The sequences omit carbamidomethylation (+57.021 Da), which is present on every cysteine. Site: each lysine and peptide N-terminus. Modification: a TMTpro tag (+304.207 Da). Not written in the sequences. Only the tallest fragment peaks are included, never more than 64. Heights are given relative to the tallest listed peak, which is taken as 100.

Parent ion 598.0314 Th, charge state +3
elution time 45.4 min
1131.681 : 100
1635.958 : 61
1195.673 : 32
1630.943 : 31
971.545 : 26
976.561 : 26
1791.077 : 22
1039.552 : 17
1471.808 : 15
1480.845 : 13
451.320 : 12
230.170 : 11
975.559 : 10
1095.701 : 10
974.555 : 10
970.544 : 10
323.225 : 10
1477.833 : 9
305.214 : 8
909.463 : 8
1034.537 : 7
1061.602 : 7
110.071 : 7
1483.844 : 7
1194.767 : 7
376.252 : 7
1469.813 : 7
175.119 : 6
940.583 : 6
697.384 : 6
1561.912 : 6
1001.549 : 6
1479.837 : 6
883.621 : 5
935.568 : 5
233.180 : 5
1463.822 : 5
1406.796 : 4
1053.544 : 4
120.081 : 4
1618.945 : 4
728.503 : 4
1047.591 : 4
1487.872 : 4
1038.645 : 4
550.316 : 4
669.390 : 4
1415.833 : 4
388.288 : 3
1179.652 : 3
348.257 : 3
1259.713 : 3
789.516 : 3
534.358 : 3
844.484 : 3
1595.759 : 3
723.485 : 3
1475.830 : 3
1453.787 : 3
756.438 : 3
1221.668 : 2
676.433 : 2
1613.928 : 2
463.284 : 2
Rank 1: ASSFPDKK (good, 90%)
PTMs: only the fixed ones
Precursor error: +0.6 ppm
Protein: MLLT1, super elongation complex subunit (Mllt1, M0R462)
Protein positions: 310-317
Precursor neutral mass: 1791.072 Da
Explained peaks: y1 451.320, y4 1095.701, intact tag 305.214, b6 909.463, b1 376.252, b4 697.384, y2 883.621, imm(F) 120.081, b3 550.316, a4 669.390, a1 348.257, b2 463.284

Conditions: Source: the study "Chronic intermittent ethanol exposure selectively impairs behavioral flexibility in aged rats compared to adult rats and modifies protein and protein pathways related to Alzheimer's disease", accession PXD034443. Organism(s): Rattus norvegicus. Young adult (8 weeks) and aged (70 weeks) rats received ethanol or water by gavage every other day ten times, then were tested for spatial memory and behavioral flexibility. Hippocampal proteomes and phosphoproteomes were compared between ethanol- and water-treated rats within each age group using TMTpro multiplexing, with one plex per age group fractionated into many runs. Proteolytic enzyme: trypsin. Data were collected on Q Exactive HF.